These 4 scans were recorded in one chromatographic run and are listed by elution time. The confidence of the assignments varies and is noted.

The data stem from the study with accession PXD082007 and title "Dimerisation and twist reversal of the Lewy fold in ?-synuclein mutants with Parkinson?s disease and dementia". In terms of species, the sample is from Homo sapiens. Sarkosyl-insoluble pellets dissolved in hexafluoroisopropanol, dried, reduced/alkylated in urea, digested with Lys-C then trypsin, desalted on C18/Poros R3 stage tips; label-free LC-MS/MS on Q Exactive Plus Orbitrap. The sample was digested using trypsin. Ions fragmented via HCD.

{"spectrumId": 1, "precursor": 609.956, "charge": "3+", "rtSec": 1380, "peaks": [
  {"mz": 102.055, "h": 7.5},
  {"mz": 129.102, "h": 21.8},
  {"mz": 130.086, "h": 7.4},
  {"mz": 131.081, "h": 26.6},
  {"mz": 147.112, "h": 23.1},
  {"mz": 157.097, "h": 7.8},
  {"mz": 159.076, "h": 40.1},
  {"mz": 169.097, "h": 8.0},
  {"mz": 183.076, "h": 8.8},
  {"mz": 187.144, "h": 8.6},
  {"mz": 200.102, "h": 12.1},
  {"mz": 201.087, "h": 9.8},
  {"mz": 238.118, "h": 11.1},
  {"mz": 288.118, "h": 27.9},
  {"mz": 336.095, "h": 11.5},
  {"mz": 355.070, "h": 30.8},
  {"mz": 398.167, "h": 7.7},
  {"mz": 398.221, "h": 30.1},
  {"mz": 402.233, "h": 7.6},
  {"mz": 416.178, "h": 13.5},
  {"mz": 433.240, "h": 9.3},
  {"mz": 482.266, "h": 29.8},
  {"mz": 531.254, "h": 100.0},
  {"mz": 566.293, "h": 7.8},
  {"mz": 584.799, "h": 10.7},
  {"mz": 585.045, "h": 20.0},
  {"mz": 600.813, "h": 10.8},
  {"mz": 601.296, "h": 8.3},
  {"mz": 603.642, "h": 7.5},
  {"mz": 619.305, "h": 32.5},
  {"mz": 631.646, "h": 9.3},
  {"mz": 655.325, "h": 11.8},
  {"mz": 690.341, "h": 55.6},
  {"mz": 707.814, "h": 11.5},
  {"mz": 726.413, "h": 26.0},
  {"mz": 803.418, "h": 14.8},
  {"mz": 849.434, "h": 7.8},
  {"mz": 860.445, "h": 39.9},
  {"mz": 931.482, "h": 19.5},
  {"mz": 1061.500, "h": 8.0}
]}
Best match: no reliable match

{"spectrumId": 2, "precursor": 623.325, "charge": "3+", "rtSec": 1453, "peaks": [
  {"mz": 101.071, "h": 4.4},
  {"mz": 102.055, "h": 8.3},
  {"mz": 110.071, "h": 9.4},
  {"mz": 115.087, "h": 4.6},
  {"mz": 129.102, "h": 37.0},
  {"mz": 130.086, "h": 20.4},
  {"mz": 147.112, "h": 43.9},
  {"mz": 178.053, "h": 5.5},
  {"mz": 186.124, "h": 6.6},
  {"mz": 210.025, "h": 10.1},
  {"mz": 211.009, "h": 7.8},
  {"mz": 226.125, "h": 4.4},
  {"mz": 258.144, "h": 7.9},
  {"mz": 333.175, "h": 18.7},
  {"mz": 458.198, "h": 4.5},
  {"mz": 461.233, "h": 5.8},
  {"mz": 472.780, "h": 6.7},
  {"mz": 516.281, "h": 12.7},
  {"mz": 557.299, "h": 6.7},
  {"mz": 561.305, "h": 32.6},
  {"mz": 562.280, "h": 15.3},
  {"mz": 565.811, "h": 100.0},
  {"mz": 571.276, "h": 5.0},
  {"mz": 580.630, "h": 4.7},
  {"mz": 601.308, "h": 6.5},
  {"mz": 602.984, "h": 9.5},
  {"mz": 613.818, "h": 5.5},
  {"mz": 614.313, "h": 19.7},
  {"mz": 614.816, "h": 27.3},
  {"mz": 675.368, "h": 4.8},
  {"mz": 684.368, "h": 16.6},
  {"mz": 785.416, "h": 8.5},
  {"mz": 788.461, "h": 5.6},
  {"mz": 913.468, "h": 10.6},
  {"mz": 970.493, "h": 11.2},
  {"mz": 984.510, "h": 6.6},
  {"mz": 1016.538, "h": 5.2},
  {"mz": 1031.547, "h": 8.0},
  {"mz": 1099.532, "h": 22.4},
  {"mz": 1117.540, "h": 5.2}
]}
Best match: not identified

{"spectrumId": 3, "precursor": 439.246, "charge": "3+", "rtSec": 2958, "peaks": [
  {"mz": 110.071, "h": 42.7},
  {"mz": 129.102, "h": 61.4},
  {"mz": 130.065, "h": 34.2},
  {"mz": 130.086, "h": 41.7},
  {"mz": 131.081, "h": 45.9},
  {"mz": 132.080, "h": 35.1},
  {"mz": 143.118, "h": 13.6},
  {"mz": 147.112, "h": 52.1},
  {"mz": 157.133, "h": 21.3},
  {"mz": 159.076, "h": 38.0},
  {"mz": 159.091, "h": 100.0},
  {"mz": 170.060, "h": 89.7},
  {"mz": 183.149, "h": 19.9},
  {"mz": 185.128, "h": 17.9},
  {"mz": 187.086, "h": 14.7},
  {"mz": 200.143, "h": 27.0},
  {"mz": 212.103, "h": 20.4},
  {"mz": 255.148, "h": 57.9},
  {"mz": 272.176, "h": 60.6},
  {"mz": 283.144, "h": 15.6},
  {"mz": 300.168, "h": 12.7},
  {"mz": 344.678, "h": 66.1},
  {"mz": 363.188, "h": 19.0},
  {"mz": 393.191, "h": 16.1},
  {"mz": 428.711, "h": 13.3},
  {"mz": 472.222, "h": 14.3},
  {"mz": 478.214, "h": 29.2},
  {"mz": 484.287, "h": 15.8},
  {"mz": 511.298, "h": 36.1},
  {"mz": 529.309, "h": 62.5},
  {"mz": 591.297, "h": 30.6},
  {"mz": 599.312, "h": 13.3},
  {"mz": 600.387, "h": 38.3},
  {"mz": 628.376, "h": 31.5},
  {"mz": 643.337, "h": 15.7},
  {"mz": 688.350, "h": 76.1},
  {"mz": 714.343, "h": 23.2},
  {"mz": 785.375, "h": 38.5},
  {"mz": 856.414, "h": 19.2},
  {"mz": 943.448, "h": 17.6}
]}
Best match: ARITSVPLDSEK
Confidence in the match: 0.99
Fragment ions:
129.102  y_1-H2O
130.086  y_1-NH3
147.112  y_1
344.678  y_6++
363.188  y_3
478.214  y_4
511.298  b_5-H2O
529.309  b_5
591.297  y_5
628.376  b_6
688.350  y_6

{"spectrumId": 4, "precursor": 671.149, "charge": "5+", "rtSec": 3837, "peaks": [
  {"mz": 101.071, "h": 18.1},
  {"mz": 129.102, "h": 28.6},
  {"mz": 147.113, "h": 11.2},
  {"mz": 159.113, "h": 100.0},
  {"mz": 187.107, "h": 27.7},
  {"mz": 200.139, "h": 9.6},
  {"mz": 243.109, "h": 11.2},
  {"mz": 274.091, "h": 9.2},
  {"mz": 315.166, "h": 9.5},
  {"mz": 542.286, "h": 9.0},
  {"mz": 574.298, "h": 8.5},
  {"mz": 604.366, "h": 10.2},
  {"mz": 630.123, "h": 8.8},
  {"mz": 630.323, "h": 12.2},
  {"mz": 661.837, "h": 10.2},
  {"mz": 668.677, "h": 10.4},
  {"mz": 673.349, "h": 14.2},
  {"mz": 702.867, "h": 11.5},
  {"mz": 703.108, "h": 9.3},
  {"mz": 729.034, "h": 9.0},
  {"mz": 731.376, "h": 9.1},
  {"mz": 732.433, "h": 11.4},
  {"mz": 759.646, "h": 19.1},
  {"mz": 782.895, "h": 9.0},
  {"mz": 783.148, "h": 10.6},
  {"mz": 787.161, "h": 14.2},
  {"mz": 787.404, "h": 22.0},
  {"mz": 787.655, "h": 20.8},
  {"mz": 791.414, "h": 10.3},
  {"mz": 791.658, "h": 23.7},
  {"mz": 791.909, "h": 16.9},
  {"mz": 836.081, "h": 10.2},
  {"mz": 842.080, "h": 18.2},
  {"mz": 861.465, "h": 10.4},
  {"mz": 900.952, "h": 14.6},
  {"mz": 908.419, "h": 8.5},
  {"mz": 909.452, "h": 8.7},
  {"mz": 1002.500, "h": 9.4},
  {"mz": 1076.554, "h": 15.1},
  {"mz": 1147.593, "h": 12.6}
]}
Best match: no peptide assigned